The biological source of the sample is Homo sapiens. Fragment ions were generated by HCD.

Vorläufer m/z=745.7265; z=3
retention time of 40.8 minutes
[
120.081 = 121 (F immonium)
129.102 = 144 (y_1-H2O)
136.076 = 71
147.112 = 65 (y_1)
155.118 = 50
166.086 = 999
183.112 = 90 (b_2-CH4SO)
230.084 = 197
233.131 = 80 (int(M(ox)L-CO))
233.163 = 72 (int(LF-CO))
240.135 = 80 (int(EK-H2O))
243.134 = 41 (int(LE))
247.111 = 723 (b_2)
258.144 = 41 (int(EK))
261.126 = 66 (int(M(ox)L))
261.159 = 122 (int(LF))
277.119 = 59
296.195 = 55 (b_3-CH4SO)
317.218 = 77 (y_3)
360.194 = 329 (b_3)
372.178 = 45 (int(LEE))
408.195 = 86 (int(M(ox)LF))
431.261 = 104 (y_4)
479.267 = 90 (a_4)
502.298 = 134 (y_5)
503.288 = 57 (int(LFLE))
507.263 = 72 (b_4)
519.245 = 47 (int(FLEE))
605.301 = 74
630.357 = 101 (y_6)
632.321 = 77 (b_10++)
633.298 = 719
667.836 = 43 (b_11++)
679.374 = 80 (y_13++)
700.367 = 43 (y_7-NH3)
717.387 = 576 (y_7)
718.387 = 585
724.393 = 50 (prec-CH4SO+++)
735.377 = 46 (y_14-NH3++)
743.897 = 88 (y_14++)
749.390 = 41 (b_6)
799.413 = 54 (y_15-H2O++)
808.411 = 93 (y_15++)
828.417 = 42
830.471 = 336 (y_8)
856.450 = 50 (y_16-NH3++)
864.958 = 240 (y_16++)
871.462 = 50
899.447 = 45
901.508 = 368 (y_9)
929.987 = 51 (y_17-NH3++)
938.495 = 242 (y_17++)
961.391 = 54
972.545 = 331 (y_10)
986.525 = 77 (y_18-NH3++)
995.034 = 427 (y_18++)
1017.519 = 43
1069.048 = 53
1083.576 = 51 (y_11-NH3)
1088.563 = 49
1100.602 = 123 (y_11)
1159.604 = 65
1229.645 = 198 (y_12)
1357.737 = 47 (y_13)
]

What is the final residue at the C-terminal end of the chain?
Lysine, K.

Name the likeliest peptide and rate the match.
VM(ox)LFLEEKEQAALSQANGIK
How sure: confident